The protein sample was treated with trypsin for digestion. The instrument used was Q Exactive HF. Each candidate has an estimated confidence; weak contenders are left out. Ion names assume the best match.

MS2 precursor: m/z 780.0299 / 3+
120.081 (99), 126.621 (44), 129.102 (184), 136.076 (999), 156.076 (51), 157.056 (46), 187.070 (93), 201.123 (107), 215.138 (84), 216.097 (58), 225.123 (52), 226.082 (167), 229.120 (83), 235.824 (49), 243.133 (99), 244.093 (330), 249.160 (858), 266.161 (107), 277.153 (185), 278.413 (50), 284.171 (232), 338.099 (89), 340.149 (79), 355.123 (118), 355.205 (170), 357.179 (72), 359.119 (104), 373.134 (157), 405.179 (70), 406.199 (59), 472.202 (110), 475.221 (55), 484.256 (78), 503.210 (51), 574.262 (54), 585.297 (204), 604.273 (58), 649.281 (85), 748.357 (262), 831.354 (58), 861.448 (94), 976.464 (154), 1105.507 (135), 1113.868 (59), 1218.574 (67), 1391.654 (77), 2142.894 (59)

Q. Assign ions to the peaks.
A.
284.17	y2
355.21	y3
484.26	y4
585.30	y5
748.36	y6
861.45	y7
976.46	y8
1105.51	y9
277.15	b2
406.20	b3
649.28	b5
129.10	y1-H2O
266.16	y2-H2O
503.21	b4-NH3
249.16	a2
187.07	int(DA)
201.12	int(ID-CO)
215.14	int(IE-CO)
216.10	int(EN-CO)
225.12	int(IE-H2O)
226.08	int(EN-H2O)
229.12	int(ID)
243.13	int(IE)
244.09	int(EN)
355.12	int(ENE-H2O)
357.18	int(IEN)
359.12	int(DAGD)
373.13	int(ENE)
472.20	int(NEID)
136.08	Imm-Y

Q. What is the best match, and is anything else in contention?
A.
1. YIENEIDAGDLEDIYTEAHK [confident, 99%]